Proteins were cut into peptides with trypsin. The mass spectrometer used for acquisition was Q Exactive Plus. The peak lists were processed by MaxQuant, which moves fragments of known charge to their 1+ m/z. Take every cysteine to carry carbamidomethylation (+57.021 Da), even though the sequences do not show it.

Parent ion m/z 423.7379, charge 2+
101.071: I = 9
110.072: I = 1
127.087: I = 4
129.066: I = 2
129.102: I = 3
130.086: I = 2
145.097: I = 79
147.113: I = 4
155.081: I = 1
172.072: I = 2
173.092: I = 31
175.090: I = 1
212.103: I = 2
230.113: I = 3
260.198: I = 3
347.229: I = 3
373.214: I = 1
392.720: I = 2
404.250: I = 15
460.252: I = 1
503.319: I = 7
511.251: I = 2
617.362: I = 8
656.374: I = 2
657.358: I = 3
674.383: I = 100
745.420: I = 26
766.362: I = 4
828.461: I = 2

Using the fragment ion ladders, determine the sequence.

For precursor m/z 423.7379 and charge 2+: neutral mass 845.461 Da.

y ions read from the C-terminal end; the starting point is water plus a proton (19.018):
y1 147.113: +128.095 = K
y2 260.198: +113.085 = L/I
y3 347.229: +87.031 = S
y4 404.250: +57.021 = G
y5 503.319: +99.069 = V
y6 617.362: +114.043 = N
y7 674.383: +57.021 = G
y8 745.420: +71.037 = A
Remaining mass between the last y ion and MH+: 101.05 = T

b ladder (N-terminus first), start = proton (1.007):
b2 173.092: +172.085 = possibly A + T (order not shown)
b3 230.113: +57.021 = G

The sequence assigned to this spectrum is TAGNVGSLK, and its computed mass is 845.461 Da. Note that the steps do not separate L from I.

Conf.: very strong, 99%
Fragment assignments:
| m/z | ion |
|---|---|
| 101.071 | internal AG-CO |
| 129.066 | internal AG |
| 129.102 | y1-H2O |
| 130.086 | y1-NH3 |
| 145.097 | a2 |
| 147.113 | y1 |
| 155.081 | b2-H2O |
| 172.072 | internal GN |
| 173.092 | b2 |
| 212.103 | b3-H2O |
| 230.113 | b3 |
| 260.198 | y2 |
| 347.229 | y3 |
| 373.214 | y8++ |
| 404.250 | y4 |
| 503.319 | y5 |
| 617.362 | y6 |
| 656.374 | y7-H2O |
| 657.358 | y7-NH3 |
| 674.383 | y7 |
| 745.420 | y8 |